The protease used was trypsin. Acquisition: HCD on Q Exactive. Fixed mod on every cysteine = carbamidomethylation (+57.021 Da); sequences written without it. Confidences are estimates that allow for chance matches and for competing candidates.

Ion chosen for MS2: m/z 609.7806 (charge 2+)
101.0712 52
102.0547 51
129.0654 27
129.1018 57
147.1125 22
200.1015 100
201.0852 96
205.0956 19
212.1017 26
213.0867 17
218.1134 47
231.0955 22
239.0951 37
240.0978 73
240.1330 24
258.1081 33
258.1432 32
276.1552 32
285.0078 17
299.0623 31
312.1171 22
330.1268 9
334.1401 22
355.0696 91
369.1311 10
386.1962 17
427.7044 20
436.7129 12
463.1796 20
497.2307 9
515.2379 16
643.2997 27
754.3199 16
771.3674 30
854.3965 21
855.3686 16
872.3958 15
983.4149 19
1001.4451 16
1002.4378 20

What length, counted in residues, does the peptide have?
It has 10 residues.

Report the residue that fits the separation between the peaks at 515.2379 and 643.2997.
Spacing 128.0618 -> glutamine (Q), residue mass 128.0586.

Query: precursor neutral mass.
1217.547 Da, the result of (m/z minus 1.00728) times 2.

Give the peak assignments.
{"imm Q": 101.0712, "imm E": 102.0547, "y2-H2O": 200.1015, "y2-NH3": 201.0852, "y2": 218.1134, "b2-H2O": 240.1330, "b2": 258.1432, "y3-NH3": 330.1268, "b3": 386.1962, "b7-H2O^2+": 427.7044, "b7^2+": 436.7129, "b4-H2O": 497.2307, "b4": 515.2379, "b5": 643.2997, "b6-NH3": 754.3199, "b6": 771.3674, "b7-H2O": 854.3965, "b7-NH3": 855.3686, "b7": 872.3958, "b8": 1001.4451}

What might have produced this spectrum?
KEQEQQTEQA, probability 99%

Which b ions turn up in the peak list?
b2, b3, b4, b5, b6, b7 and b8.

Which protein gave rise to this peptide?
Polyadenylate-binding protein, cytoplasmic and nuclear (PAB1, P04147), residues 568 to 577.